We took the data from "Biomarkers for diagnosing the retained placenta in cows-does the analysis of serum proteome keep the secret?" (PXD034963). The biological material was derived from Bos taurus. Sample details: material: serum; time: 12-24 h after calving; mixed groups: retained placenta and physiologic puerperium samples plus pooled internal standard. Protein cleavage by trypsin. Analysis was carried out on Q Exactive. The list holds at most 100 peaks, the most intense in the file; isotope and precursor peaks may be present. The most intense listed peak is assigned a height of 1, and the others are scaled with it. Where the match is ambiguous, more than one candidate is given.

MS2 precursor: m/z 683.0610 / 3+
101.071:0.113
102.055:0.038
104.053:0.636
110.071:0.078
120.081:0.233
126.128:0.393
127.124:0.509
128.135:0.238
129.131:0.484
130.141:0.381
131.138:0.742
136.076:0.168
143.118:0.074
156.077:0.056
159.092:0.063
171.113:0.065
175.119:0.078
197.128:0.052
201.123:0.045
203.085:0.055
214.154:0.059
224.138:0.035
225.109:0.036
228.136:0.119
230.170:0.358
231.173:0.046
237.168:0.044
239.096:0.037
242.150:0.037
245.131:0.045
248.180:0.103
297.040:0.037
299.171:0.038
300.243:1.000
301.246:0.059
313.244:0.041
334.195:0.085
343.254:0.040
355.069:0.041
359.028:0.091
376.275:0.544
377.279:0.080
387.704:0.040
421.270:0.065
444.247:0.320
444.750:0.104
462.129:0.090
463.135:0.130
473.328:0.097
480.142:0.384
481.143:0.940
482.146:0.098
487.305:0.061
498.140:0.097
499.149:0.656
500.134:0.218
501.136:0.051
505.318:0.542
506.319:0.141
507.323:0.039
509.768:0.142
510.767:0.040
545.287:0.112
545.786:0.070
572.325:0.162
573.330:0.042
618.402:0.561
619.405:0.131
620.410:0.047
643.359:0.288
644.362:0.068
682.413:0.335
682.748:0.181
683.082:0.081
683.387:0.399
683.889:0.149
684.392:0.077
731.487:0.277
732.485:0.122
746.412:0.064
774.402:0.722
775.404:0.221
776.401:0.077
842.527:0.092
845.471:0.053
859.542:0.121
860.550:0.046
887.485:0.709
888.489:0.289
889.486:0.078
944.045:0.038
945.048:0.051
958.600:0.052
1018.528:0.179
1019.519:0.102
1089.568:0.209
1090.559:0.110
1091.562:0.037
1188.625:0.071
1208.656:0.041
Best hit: [TMT6plex]-INDAMLMAVQLLEK[TMT6plex] (almost certain)
Formula: C85[13C]8H161N19[15N]2O25S2
Calculated mass: 2046.1623 Da
Explained intensity: 57%
Bonds covered: 12 of 13
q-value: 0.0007
Protein match: Inter-alpha-trypsin inhibitor heavy chain H4 (ITIH4, Q3T052)
Protein's organism: Bos taurus
Observed mass: 2046.161 Da
Specificity: one end was not made by the enzyme
Order not shown by the fragments: N2-D3
Peak assignments: 131.14 reporter; 774.40 b5; 887.49 b6; 104.05 Imm-M; 618.40 y3; 376.28 y1; 505.32 y2; 127.12 reporter; 129.13 reporter; 126.13 reporter; 130.14 reporter; 230.17 cleaved tag; 888.49 b6 13C; 643.36 b4; 731.49 y4; 128.14 reporter; 775.40 b5 13C; 1089.57 b8; 1018.53 b7; 572.33 b3; 506.32 y2 13C; 619.41 y3 13C; 732.49 y4 13C; 859.54 y5; 228.14 internal VQ; 101.07 Imm-Q; 842.53 y5-NH3; 377.28 y1 13C; 889.49 b6 13C2; 776.40 b5 13C2; 143.12 internal AV-CO; 1188.63 b9; 644.36 b4 13C; 171.11 internal AV; 421.27 y5-H2O++; 487.31 y2-H2O; 214.15 internal QL-CO; 203.09 internal AM; 620.41 y3 13C2; 860.55 y5 13C; 231.17 cleaved tag 13C; 245.13 internal ML; 573.33 b3 13C; 343.25 b1; 507.32 y2 13C2; 299.17 internal AVQ; 102.06 Imm-E; 242.15 internal QL